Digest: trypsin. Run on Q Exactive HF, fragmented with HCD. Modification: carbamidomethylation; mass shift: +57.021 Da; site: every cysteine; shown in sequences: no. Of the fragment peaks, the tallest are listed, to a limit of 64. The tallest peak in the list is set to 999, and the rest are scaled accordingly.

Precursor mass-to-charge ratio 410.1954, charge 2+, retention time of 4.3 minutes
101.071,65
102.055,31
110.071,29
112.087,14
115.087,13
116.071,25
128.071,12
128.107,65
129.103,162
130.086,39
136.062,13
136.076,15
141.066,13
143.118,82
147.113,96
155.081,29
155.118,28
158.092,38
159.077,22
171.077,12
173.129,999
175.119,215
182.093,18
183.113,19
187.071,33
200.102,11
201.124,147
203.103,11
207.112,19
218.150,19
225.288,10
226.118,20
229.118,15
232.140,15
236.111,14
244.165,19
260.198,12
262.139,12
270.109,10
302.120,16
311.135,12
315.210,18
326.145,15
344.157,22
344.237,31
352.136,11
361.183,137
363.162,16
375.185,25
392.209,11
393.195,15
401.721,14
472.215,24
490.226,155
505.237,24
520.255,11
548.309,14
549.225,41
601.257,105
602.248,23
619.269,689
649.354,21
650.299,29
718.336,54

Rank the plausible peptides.
1. TVEEGER (prob. 98%)

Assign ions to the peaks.
173.129 a2; 619.269 y5; 175.119 y1; 490.226 y4; 201.124 b2; 361.183 y3; 601.257 y5-H2O; 718.336 y6; 158.092 y1-NH3; 187.071 int(EG); 102.055 imm. E; 472.215 y4-H2O; 602.248 y5-NH3; 344.157 y3-NH3; 159.077 int(EG-CO); 183.113 b2-H2O; 229.118 int(VE); 112.087 imm. R-NH3

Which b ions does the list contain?
b2.

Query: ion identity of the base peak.
Peak at m/z 173.129, assigned a2: the first 2 residues (TV), charge 1+, minus CO.